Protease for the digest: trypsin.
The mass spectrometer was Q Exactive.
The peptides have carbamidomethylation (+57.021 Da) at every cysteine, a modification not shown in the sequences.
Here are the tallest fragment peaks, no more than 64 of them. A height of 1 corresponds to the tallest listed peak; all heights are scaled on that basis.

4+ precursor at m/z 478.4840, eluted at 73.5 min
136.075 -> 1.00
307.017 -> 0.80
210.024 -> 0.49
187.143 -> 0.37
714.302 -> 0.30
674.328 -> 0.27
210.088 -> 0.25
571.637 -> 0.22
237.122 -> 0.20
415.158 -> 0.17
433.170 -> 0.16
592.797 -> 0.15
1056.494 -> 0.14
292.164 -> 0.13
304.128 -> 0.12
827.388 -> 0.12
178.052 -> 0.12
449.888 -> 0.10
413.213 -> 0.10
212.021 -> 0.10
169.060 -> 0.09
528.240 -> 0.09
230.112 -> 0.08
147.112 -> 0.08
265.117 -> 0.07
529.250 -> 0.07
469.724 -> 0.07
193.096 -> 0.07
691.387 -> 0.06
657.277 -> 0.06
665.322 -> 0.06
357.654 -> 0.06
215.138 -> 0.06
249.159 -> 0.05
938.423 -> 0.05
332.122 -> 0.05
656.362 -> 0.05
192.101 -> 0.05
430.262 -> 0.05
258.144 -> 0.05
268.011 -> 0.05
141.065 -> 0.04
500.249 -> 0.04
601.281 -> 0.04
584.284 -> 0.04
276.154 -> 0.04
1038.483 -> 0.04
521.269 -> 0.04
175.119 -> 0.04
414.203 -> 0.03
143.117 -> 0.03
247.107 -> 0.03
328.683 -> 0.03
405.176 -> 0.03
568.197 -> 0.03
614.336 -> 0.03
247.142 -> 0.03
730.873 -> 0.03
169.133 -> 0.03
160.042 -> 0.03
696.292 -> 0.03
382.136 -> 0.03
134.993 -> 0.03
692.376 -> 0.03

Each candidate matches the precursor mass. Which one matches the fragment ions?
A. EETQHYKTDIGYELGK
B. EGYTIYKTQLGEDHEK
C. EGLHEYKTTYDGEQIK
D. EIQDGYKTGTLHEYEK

B: EGYTIYKTQLGEDHEK. How many b and y ions match? 1 for A, 14 for B, 1 for C and 2 for D.

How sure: near certain
Matched peaks: 147.112: y1 +K, 276.154: y2 +E, 413.213: y3 +H, 528.240: y4 +D, 657.277: y5 +E, 714.302: y6 +G, 357.654: y6^2+, 827.388: y7 +L, 1056.494: y9 +TQ, 592.797: y10^2+ +K, 674.328: y11^2+ +Y, 449.888: y11^3+, 730.873: y12^2+ +I, 521.269: y13^3+ +T, 258.144: y2-18, 696.292: y6-18, 938.423: y8-17, 1038.483: y9-18, 584.284: y10-17^2+, 665.322: y11-18^2+, 169.060: b2-18, 332.122: b3-18, 433.170: b4-18, 187.143: int TI-28, 215.138: int TI, 230.112: int TQ, 237.122: int YT-28, 247.107: int YT-18, 265.117: int YT, 292.164: int YK, 382.136: int EDH, 136.075: Imm-Y